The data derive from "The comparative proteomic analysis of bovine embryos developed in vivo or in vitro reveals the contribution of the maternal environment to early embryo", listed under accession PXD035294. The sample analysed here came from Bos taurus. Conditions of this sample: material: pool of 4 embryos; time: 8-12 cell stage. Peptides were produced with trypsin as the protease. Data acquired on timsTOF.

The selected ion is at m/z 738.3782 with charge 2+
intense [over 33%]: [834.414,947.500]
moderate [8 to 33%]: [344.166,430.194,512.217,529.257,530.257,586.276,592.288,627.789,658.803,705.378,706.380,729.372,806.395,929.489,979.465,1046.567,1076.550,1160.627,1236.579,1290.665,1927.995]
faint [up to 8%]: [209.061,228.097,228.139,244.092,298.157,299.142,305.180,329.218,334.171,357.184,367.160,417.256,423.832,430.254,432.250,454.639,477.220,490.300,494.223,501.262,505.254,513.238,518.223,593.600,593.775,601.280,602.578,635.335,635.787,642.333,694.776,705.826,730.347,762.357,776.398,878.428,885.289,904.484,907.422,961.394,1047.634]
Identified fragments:
  305.180 y3
  505.254 y5
  592.288 y6
  705.378 y7
  834.414 y8
  947.500 y9
  1046.567 y10
  430.194 b4
  529.257 b5
  642.333 b6
  929.489 y9-H2O
  501.262 a5
  729.372 p-H2O^2+
Suggested sequence: SVDQVLELSAEASK
Reliability: very strong, 99%
PTMs: none
Precursor mass error: -6.5 ppm
Bond coverage: 7 of 13
From protein: HAUS augmin like complex subunit 8 (HAUS8, Q0II23)
Location: 248-261